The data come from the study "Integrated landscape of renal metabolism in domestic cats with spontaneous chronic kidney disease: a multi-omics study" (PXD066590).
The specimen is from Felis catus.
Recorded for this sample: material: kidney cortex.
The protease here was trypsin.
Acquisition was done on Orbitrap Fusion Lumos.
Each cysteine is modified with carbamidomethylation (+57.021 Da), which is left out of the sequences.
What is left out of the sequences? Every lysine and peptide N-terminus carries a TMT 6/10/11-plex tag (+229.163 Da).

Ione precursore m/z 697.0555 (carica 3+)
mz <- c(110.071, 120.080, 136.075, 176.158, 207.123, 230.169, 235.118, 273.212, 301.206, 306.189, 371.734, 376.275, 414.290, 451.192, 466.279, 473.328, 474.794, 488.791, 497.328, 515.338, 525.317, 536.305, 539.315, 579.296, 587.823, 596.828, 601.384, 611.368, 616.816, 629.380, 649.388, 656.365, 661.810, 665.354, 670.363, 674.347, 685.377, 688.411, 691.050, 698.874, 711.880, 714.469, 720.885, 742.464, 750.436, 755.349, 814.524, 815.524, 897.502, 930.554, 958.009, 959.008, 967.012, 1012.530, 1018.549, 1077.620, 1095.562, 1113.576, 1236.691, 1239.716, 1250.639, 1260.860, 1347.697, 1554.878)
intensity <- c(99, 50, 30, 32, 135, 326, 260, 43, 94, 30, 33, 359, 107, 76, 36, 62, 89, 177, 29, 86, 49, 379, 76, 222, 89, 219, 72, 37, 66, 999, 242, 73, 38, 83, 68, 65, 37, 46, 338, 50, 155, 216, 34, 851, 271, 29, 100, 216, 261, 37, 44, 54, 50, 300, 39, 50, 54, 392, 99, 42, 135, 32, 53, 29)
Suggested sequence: ALTNLPHTDFTLCK
Match confidence: firm
Could also be: none
Molecular formula: C88[13C]8H155N21[15N]2O26S; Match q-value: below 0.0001; Protein match: Eukaryotic translation initiation factor 3 subunit K (EIF3K, A0ABI8ABP3); Taxon: Felis catus; Residues the ladder does not order: none
Annotated peaks:
| m/z | ion |
|---|---|
| 376.28 | y1 |
| 536.31 | y2 |
| 649.39 | y3 |
| 750.44 | y4 |
| 897.50 | y5 |
| 1012.53 | y6 |
| 1113.58 | y7 |
| 1250.64 | y8 |
| 1347.70 | y9 |
| 674.35 | y9^2+ |
| 301.21 | b1 |
| 414.29 | b2 |
| 515.34 | b3 |
| 629.38 | b4 |
| 742.46 | b5 |
| 488.79 | b7^2+ |
| 1077.62 | b8 |
| 539.32 | b8^2+ |
| 596.83 | b9^2+ |
| 670.36 | b10^2+ |
| 720.89 | b11^2+ |
| 1095.56 | y7-H2O |
| 616.82 | y8-H2O^2+ |
| 497.33 | b3-H2O |
| 611.37 | b4-H2O |
| 587.82 | b9-H2O^2+ |
| 711.88 | b11-H2O^2+ |
| 273.21 | a1 |
| 601.38 | a4 |
| 714.47 | a5 |
| 691.05 | precursor-H2O^3+ |
| 207.12 | internal PH-CO |
| 235.12 | internal PH |
| 451.19 | internal PHTD |
| 110.07 | imm. H |
| 120.08 | imm. F |
| 230.17 | whole tag |